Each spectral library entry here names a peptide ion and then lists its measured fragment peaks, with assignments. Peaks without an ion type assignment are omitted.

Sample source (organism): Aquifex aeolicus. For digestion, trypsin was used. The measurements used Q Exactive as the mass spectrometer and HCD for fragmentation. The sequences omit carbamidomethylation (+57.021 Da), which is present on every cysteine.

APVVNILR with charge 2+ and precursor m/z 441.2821
158.092 2 y1-NH3
169.097 29 b2
169.134 34 int. PV-CO
171.149 4 int. VV-CO
175.119 11 y1
197.129 21 int. PV
199.144 2 int. VV
199.180 1 int. IL-CO
214.118 2 int. VN
227.176 2 int. IL
228.135 2 int. NI
240.171 1 a3
250.155 1 b3-H2O
268.165 11 b3
271.175 2 y2-NH3
288.203 5 y2
296.197 5 int. PVV
313.187 2 int. VVN
327.202 1 int. VNI
339.238 2 a4
367.234 3 b4
384.259 1 y3-NH3
397.249 1 y7-NH3^2+
401.288 5 y3
405.763 44 y7^2+
410.241 2 int. PVVN
426.271 1 int. VVNI
498.304 3 y4-NH3
515.330 40 y4
523.321 1 int. PVVNI
597.374 2 y5-NH3
614.398 100 y5
713.467 78 y6
810.519 15 y7
Chance of being right: 0.99